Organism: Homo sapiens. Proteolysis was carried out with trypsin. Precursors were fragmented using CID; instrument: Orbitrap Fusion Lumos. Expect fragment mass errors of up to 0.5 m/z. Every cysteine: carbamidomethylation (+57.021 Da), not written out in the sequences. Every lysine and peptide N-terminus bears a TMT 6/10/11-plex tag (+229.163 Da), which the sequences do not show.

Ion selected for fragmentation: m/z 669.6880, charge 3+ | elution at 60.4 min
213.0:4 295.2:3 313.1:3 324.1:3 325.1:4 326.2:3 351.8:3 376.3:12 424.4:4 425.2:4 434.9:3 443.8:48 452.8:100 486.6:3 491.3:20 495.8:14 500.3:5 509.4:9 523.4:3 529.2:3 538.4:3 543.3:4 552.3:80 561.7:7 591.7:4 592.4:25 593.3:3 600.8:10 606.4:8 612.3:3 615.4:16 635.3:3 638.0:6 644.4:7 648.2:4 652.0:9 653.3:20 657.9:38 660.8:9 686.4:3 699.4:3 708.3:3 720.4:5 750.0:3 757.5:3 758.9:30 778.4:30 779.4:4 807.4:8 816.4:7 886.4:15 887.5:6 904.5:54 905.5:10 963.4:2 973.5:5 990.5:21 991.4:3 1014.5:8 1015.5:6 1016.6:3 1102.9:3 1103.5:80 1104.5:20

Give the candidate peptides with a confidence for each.
LTSSCPDLPSQTDK
Estimated confidence: firm

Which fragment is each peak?
| m/z | ion |
|---|---|
| 376.3 | y1 |
| 452.8 | y6(2+) |
| 491.3 | y2 |
| 495.8 | b7(2+) |
| 509.4 | y7(2+) |
| 543.3 | b8-H2O(2+) |
| 552.3 | b8(2+) |
| 592.4 | y3 |
| 593.3 | y3 M+1 |
| 600.8 | b9(2+) |
| 615.4 | y9(2+) |
| 635.3 | b10-H2O(2+) |
| 644.4 | b10(2+) |
| 708.3 | b11(2+) |
| 720.4 | y4 |
| 758.9 | b12(2+) |
| 778.4 | b5 |
| 779.4 | b5 M+1 |
| 807.4 | y5 |
| 816.4 | b13(2+) |
| 886.4 | y6-H2O |
| 904.5 | y6 |
| 905.5 | y6 M+1 |
| 990.5 | b7 |
| 991.4 | b7 M+1 |
| 1103.5 | b8 |
| 1104.5 | b8 M+1 |

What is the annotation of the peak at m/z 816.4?
That peak, m/z 816.4, is b13(2+): the first 13 residues (LTSSCPDLPSQTD), charge 2+.

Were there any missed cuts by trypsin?
Missed sites: 0.

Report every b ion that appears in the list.
b5, b7, b8, b9, b10, b11, b12 and b13.